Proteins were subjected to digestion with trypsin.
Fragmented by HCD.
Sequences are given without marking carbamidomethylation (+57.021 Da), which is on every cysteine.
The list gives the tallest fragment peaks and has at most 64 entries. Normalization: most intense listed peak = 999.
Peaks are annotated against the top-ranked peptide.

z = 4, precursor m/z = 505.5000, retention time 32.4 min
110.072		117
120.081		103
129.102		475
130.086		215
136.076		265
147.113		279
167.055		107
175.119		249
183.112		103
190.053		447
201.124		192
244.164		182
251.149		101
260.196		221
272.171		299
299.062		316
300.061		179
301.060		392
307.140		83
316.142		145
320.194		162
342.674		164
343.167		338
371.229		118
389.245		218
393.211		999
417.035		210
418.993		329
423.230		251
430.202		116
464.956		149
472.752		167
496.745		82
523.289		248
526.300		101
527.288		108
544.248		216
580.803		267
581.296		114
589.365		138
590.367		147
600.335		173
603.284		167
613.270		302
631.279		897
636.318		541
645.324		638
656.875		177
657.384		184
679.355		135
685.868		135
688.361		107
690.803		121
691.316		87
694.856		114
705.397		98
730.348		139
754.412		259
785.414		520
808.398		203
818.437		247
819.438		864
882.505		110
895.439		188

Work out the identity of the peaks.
{"H immonium": 110.072, "y1-18": 129.102, "y1-17": 130.086, "Y immonium": 136.076, "y1": 147.113, "y2": 260.196, "b6-18^2": 307.140, "b6^2": 316.142, "y5^2": 320.194, "y3-18": 371.229, "y3": 389.245, "b4": 430.202, "y8^2": 523.289, "y4": 526.300, "b5": 544.248, "y9^2": 580.803, "a6": 603.284, "b6-18": 613.270, "b6": 631.279, "y10-18^2": 636.318, "y10^2": 645.324, "b12^2": 690.803, "y11^2": 694.856, "b7": 730.348, "y6": 754.412, "y7": 882.505}

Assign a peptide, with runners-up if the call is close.
1) SREGNSVEDYKDLHELK: 0.99

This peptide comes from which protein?
SLIT and NTRK-like protein 5 (SLITRK5, O94991), residues 767 to 783.

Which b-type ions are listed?
b4, b5, b6, b7 and b12.

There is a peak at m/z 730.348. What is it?
The peak at m/z 730.348 is the ion b7, which here means the first 7 residues (SREGNSV), charge 1+.

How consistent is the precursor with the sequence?
Expected m/z 505.4999; deviation +0.2 ppm.